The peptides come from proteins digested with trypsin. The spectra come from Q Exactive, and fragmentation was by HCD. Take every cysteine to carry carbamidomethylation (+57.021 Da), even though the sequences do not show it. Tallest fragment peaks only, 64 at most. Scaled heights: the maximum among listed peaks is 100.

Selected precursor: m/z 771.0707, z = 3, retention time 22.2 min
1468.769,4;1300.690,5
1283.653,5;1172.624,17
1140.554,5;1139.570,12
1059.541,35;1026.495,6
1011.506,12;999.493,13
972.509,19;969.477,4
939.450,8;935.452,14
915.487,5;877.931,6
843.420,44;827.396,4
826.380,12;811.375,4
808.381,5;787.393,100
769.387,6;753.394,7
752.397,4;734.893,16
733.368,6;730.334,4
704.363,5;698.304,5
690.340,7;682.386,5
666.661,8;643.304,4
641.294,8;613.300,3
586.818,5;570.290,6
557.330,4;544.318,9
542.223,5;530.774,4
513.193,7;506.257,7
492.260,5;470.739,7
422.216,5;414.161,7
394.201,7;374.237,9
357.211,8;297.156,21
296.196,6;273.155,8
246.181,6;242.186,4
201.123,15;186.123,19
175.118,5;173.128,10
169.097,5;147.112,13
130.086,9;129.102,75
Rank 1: ISIKDDGNPAQISGKPGGSDQVK (very high, 99%)
Modifications: none | Monoisotopic mass: 2310.1816 Da | Mass error: +3.8 ppm | Bond coverage: 17 of 22 | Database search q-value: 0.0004 | Neutral mass: 2310.190 Da
What each peak is:
mz,ion
129.102,y1-H2O
130.086,y1-NH3
147.112,y1
169.097,internal PA
173.128,a2
186.123,internal GK
201.123,b2
242.186,internal IK
246.181,y2
273.155,internal SGK
296.196,b3-H2O
297.156,internal PAQ
357.211,y3-NH3
374.237,y3
394.201,y8++
414.161,internal PGGSD
422.216,b8++
470.739,b9++
506.257,b10++
542.223,internal PGGSDQ
557.330,b5
570.290,b11++
586.818,y12++
690.340,y7
704.363,y21+++
733.368,y22+++
734.893,y15++
769.387,y8-H2O
787.393,y8
826.380,b8-NH3
843.420,b8
877.931,y18++
915.487,y9
935.452,y19++
969.477,b20++
972.509,y10
999.493,y20++
1011.506,b10
1059.541,y11
1139.570,b11
1172.624,y12
1283.653,y13-NH3
1300.690,y13
1468.769,y15